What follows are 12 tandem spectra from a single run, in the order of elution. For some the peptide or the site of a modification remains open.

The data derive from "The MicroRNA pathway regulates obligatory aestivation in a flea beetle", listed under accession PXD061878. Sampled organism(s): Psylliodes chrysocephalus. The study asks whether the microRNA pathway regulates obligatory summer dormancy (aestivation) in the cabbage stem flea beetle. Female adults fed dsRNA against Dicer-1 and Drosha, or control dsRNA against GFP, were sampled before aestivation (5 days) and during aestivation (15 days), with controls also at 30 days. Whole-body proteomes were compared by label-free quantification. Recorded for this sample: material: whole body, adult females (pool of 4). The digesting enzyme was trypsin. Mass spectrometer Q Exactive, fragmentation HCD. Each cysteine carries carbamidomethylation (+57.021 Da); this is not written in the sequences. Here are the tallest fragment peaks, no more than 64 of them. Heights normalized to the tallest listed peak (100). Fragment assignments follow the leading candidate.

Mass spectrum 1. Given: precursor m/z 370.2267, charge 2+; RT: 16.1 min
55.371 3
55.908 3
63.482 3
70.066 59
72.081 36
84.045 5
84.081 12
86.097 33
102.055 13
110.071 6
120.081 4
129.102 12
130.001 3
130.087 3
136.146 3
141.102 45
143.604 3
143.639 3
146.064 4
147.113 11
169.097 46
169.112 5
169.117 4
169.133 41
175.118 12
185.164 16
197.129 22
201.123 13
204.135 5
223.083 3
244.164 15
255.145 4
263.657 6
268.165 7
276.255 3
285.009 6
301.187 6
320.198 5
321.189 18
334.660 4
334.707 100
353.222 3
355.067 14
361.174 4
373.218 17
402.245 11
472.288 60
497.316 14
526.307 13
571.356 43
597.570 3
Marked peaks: 175.118 is y_1 | 373.218 is y_3 | 472.288 is y_4 | 571.356 is y_5 | 334.707 is y_6^2+ | 169.097 is b_2 | 268.165 is b_3 | 255.145 is y_2-NH3 | 141.102 is a_2 | 169.133 is internal PV-CO | 197.129 is internal PV | 201.123 is internal VT | 70.066 is imm(P) | 72.081 is imm(V)
Putative peptide: APVVTPR (confidence 80%)
Measured neutral mass: 738.439 Da

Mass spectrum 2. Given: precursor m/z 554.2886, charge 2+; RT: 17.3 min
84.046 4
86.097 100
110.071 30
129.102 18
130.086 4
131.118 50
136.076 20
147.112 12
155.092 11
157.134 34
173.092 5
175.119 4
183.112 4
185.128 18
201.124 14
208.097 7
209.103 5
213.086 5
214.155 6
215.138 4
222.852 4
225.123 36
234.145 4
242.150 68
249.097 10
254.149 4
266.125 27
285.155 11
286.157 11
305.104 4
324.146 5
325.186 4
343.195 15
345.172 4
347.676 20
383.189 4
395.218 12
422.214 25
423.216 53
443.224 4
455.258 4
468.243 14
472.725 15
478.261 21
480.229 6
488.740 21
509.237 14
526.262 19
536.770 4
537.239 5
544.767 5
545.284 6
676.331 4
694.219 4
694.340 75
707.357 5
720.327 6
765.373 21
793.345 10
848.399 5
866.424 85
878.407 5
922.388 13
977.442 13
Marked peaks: 147.112 is y_1 | 468.243 is y_4 | 694.340 is y_6 | 347.676 is y_6^2+ | 765.373 is y_7 | 383.189 is y_7^2+ | 866.424 is y_8 | 242.150 is b_2 | 343.195 is b_3 | 129.102 is y_1-H2O | 130.086 is y_1-NH3 | 676.331 is y_6-H2O | 848.399 is y_8-H2O | 977.442 is y_9-NH3 | 488.740 is y_9-H2O^2+ | 225.123 is b_2-NH3 | 325.186 is b_3-H2O | 214.155 is a_2 | 545.284 is precursor-H2O^2+ | 173.092 is internal TA | 86.097 is imm(L/I) | 136.076 is imm(Y)
Putative peptide: LQTAPEGTYK (confidence 90%)
Calculated mass: 1106.5608 Da; Error: +1.7 ppm; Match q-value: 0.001; Protein's organism: Psylliodes chrysocephalus; Measured neutral mass: 1106.563 Da

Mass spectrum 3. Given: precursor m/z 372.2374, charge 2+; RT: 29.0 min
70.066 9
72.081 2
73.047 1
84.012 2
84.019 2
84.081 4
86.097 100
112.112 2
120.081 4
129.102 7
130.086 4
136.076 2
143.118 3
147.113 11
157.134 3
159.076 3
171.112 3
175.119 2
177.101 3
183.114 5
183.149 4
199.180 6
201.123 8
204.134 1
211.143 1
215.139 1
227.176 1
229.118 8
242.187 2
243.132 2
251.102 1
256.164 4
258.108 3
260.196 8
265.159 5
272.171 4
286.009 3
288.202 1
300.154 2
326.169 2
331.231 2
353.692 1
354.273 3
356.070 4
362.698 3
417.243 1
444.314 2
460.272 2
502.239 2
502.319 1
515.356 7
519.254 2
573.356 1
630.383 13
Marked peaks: 147.113 is y_1 | 260.196 is y_2 | 444.314 is y_4 | 515.356 is y_5 | 630.383 is y_6 | 229.118 is b_2 | 300.154 is b_3 | 129.102 is y_1-H2O | 130.086 is y_1-NH3 | 242.187 is y_2-H2O | 201.123 is a_2 | 199.180 is internal LL-CO | 227.176 is internal LL | 256.164 is internal AAL | 258.108 is internal DAA | 84.081 is imm(K-NH3) | 86.097 is imm(L/I)
Putative peptide: LDAALLK (confidence 75%)
Measured neutral mass: 742.460 Da

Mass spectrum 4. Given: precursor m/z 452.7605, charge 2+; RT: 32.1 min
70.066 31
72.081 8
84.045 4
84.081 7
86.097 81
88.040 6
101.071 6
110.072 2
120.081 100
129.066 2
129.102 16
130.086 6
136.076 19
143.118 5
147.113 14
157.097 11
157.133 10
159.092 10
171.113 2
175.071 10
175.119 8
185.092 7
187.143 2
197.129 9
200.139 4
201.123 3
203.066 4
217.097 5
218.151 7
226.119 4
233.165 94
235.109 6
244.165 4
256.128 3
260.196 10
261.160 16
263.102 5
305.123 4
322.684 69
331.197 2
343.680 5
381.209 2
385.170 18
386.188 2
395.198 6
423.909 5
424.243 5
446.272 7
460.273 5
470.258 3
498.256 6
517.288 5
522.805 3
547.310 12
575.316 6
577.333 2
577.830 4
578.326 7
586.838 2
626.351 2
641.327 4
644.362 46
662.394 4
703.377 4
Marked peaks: 147.113 is y_1 | 260.196 is y_2 | 460.273 is y_4 | 547.310 is y_5 | 644.362 is y_6 | 322.684 is y_6^2+ | 261.160 is b_2 | 129.102 is y_1-H2O | 130.086 is y_1-NH3 | 626.351 is y_6-H2O | 233.165 is a_2 | 157.097 is internal PS-CO | 185.092 is internal PS | 256.128 is internal PSA | 385.170 is internal PSAE | 498.256 is internal PSAEL | 70.066 is imm(P) | 84.045 is imm(E-H2O) | 84.081 is imm(K-NH3) | 86.097 is imm(L/I) | 120.081 is imm(F)
Putative peptide: LFPSAELK (confidence 80%)
Measured neutral mass: 903.506 Da

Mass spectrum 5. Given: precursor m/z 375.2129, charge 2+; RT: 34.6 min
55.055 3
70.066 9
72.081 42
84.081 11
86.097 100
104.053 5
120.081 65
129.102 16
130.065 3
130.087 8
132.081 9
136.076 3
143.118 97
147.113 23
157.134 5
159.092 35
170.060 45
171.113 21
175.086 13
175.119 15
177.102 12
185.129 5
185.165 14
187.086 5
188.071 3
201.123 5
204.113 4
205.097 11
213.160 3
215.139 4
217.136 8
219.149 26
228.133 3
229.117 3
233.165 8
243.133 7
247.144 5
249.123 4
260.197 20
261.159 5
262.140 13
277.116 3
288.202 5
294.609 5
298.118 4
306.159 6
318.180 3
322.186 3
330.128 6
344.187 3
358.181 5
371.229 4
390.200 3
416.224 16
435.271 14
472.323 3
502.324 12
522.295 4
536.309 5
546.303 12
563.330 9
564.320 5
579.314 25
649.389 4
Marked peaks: 147.113 is y_1 | 262.140 is y_2 | 522.295 is y_4 | 579.314 is y_5 | 171.113 is b_2 | 228.133 is b_3 | 129.102 is y_1-H2O | 130.087 is y_1-NH3 | 143.118 is a_2 | 177.102 is internal GF-CO | 201.123 is internal LD-CO | 205.097 is internal GF | 229.117 is internal LD | 233.165 is internal FL-CO | 261.159 is internal FL | 318.180 is internal LGF | 84.081 is imm(K-NH3) | 86.097 is imm(L/I) | 120.081 is imm(F)
Putative peptide: GLGFLDK (confidence 25%)
Measured neutral mass: 748.411 Da

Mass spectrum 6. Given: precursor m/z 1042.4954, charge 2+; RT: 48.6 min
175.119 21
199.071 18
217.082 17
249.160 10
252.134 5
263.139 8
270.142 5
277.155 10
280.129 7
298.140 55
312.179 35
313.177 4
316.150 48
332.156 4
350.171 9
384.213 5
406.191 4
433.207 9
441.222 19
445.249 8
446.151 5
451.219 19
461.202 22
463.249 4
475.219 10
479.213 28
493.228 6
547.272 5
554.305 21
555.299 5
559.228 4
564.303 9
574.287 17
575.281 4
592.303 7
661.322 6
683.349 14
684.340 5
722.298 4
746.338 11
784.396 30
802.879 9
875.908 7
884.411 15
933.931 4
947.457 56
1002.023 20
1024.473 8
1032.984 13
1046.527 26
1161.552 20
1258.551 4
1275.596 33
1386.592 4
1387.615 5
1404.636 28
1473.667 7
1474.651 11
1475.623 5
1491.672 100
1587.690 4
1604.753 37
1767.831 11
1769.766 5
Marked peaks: nothing assigned
Putative peptide: none found
Measured neutral mass: 2082.976 Da
Seems to contain ions of: ESVYLSENDVYTELEHR/2 at m/z 1041.99, with 175.119 is y_1 | 217.082 is b_2 | 312.179 is y_2 | 316.150 is b_3 | 441.222 is y_3 | 479.213 is b_4 | 554.305 is y_4 | 683.349 is y_5 | 784.396 is y_6 | 947.457 is y_7 | 1046.527 is y_8 | 1161.552 is y_9 | 1275.596 is y_10 | 1404.636 is y_11 | 1491.672 is y_12 | 1604.753 is y_13

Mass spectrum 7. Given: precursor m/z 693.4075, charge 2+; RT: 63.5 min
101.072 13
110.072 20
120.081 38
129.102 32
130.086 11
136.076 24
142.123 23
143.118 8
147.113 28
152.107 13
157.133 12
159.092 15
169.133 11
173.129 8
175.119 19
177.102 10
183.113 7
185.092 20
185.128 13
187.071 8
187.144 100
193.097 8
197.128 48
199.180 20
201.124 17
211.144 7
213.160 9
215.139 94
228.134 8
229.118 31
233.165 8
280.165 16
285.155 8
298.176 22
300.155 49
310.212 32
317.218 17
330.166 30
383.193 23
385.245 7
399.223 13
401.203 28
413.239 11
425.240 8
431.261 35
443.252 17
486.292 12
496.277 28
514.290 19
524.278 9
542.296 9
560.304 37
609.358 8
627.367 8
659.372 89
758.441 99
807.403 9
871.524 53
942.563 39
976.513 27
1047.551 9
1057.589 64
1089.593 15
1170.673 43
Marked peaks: nothing assigned
Putative peptide: none found
Measured neutral mass: 1384.800 Da

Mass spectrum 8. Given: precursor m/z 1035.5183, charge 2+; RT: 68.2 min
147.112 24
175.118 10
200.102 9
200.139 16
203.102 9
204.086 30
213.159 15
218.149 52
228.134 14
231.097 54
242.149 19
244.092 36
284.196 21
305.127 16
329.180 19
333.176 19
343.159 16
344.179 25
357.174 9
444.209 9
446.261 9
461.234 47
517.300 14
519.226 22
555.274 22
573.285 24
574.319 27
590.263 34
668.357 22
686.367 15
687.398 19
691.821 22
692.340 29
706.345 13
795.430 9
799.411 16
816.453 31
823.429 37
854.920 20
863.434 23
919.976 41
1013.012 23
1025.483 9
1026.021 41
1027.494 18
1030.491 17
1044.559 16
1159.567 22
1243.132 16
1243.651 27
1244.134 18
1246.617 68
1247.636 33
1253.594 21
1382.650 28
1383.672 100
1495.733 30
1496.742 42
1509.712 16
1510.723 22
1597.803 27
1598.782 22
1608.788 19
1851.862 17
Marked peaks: nothing assigned
Putative peptide: none found
Measured neutral mass: 2069.022 Da

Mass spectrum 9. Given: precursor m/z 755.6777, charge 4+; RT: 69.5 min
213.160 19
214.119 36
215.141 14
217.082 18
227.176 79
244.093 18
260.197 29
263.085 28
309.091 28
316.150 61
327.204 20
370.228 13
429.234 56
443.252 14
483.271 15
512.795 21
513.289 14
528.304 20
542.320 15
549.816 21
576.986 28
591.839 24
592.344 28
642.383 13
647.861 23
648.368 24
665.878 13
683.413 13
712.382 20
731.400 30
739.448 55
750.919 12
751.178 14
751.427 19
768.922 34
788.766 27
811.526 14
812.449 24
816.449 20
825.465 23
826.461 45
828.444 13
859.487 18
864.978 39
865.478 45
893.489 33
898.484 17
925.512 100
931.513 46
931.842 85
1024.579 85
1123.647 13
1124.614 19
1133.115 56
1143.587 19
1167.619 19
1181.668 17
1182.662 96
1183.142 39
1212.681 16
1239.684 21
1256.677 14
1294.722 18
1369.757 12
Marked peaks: nothing assigned
Putative peptide: unknown
Measured neutral mass: 3018.682 Da

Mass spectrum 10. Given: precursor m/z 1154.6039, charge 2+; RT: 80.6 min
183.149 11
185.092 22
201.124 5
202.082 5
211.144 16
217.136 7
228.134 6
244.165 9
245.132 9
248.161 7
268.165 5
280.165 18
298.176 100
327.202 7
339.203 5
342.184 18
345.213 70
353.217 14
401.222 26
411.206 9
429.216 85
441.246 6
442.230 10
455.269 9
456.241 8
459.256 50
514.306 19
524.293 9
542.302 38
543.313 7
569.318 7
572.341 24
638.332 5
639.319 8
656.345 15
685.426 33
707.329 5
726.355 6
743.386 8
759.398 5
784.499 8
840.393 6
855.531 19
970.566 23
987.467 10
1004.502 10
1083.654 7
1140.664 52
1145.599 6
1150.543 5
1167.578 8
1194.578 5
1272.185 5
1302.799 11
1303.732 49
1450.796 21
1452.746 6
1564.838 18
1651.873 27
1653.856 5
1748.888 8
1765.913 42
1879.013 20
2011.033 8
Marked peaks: nothing assigned
Putative peptide: not identified
Measured neutral mass: 2307.193 Da

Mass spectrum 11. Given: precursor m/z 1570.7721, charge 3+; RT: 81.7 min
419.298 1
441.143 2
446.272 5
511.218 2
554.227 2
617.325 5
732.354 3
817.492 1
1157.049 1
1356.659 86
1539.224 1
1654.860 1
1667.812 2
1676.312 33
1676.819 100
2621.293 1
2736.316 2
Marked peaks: nothing assigned
Putative peptide: no reliable match
Measured neutral mass: 4709.294 Da

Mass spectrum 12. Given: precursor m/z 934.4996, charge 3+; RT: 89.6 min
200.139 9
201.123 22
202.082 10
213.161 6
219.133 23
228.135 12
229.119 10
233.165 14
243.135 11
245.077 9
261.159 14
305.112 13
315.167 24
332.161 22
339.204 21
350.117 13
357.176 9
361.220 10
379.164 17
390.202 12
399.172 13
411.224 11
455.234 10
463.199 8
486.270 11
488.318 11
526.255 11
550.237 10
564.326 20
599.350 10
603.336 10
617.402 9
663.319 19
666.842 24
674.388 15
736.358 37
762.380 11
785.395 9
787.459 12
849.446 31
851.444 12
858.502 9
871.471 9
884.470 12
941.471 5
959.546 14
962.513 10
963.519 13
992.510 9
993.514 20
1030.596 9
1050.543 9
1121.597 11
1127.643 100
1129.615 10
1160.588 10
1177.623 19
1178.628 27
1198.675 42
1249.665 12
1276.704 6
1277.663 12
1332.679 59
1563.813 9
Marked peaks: nothing assigned
Putative peptide: no peptide assigned
Measured neutral mass: 2800.477 Da